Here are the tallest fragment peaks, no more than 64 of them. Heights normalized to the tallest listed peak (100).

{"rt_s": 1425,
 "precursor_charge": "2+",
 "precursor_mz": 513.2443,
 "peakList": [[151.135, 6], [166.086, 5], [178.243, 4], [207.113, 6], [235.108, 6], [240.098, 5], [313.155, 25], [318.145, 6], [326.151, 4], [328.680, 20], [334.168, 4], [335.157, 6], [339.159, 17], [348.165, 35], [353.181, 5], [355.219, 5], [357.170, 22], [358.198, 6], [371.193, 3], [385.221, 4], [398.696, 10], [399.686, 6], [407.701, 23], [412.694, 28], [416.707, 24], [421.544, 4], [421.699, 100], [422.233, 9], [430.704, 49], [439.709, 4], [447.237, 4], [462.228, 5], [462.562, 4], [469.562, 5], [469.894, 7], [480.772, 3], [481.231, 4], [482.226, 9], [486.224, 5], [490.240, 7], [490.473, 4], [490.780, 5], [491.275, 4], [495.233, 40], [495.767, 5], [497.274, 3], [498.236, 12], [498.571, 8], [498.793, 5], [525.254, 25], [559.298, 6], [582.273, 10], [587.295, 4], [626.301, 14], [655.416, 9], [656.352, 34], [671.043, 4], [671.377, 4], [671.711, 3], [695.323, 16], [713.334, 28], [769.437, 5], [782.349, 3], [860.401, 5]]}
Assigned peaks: 421.699 is b8-18^2 | 430.704 is b8^2 | 348.165 is y6^2 | 713.334 is b7 | 313.155 is y2 | 525.254 is b5 | 357.170 is b7^2 | 339.159 is y6-18^2 | 626.301 is b6 | 207.113 is internal SF-28 | 235.108 is internal SF | 860.401 is b8 | 166.086 is y1 | 782.349 is y7
ID: SRSGHTSFF
Match probability: 0.99
Alternatives: n/a
PTMs: none
Monoisotopic mass: 1024.4726 Da
Precursor mass error: +1.4 ppm
Precursor neutral mass: 1024.474 Da
Order not fixed by the main ion series: S1-R2, G4-H5

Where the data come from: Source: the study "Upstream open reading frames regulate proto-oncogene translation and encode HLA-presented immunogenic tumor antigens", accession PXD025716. Sample from Homo sapiens. Experimental condition: material: CD34-enriched hematopoietic progenitor cells from mobilized blood; clinical group: benign (no hematological malignancy); extract: HLA class I peptides (W6/32 immunoaffinity); method: nano-LC-MS/MS, Orbitrap Fusion Lumos, CID, positive. The peptides were not produced by a protease digestion step. Method used for fragmentation: CID.